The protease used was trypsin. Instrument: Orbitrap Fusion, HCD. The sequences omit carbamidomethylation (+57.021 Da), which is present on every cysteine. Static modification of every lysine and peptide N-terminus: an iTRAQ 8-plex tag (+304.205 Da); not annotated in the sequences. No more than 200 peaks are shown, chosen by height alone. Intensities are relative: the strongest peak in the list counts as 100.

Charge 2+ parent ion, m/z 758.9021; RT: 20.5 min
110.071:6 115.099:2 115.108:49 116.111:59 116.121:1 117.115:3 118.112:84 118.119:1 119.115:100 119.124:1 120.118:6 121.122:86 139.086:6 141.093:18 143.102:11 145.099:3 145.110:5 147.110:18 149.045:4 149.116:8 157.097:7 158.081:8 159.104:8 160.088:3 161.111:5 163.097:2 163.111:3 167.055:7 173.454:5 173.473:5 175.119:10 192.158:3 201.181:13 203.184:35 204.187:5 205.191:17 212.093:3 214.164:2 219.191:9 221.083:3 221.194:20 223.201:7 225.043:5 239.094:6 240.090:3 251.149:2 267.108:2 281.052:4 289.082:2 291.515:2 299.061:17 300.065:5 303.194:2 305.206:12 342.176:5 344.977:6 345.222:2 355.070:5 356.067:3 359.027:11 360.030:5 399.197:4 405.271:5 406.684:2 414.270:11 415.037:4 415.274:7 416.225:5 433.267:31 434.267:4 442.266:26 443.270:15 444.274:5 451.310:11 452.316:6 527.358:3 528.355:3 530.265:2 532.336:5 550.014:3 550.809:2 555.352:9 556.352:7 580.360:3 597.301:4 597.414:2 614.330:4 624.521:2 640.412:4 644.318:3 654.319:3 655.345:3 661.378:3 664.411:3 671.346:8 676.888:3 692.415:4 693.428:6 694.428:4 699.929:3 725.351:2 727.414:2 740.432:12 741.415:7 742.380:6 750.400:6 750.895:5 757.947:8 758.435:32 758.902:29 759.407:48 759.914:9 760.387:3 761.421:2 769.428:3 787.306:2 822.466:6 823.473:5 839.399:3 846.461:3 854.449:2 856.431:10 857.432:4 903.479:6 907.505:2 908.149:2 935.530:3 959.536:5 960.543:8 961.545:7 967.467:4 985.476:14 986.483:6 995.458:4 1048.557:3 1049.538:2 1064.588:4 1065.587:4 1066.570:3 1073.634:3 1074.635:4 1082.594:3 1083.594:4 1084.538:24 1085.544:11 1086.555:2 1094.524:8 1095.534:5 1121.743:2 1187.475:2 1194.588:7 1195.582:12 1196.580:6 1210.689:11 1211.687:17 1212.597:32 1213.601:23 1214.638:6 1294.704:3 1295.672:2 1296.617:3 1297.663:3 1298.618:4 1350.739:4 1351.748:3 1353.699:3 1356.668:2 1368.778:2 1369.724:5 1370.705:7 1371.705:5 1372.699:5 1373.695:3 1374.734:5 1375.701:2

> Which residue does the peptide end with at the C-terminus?
The residue is arginine (R).

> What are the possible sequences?
QVENAGPTGPSR (0.99)

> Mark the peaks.
y1 (175.119); y4 (416.225); y6 (614.330); y7 (671.346); y8 (742.380); y9 (856.431); y10 (985.476); y11 (1084.538); b1 (433.267); b2 (532.336); b3 (661.378); b5 (846.461); b6 (903.479); y3-NH3 (342.176); y4-NH3 (399.197); y6-NH3 (597.301); y7-NH3 (654.319); y8-NH3 (725.351); y9-NH3 (839.399); y10-H2O (967.467); b8-H2O (1083.594); a1 (405.271); parent-NH3++ (750.400); parent++ (758.902); reporter (115.108); reporter (116.111); reporter (116.121); reporter (117.115); reporter (118.112); reporter (118.119); reporter (119.115); reporter (120.118); reporter (121.122); b1 isotope (434.267); parent-NH3++ isotope (750.895); parent++ isotope (759.407); parent++ 2nd isotope (759.914); y9 isotope (857.432); y10 isotope (986.483); y11 isotope (1085.544); y11 2nd isotope (1086.555)

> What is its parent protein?
Septin-9 isoform b (A0A480MI58), residues 288 to 299; it is shared, with other genes numbering 12.

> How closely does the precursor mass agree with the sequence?
The error is -3.4 ppm, given a calculated m/z of 758.9047.

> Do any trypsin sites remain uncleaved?
Zero missed sites.

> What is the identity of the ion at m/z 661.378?
m/z 661.378 is b3: the first 3 residues (QVE), charge 1+.